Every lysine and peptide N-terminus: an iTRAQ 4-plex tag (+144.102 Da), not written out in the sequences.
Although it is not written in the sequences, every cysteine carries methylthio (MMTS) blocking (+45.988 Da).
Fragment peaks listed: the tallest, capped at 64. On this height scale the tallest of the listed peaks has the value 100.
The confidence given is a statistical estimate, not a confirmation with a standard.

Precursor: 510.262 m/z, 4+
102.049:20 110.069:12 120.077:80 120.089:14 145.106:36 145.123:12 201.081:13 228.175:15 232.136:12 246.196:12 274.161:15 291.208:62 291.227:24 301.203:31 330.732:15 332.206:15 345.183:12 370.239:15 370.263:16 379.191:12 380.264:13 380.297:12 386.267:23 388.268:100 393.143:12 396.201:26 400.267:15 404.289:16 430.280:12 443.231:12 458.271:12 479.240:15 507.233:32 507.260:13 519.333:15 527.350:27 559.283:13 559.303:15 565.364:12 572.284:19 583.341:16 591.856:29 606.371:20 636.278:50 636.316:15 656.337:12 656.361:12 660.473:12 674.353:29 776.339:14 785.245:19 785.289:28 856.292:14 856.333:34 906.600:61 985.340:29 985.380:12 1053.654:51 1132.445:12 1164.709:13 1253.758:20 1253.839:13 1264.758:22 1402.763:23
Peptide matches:
- SM(+15.99)QECAEFFVKPK, 99%
Modified residues: oxidation on M2; Calculated monoisotopic mass: 2037.0099 Da; Share of listed intensity explained: 37%
What each peak is: {"y2": 388.268, "y3": 660.473, "y3++": 330.732, "y4++": 380.264, "y5": 906.600, "y6": 1053.654, "y7++": 591.856, "y8": 1253.758, "y9": 1402.763, "b3": 507.233, "b4": 636.278, "b5": 785.289, "b7": 985.340, "b8": 1132.445, "y7-H2O": 1164.709, "y7-NH3++": 583.341, "a3": 479.240}

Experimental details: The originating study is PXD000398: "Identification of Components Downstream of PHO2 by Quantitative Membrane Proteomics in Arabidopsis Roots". The sample originates from Arabidopsis thaliana. Experimental condition: material: root; fraction: SCX fraction 48. The digesting enzyme was trypsin. What were the spectra measured on? TripleTOF 5600.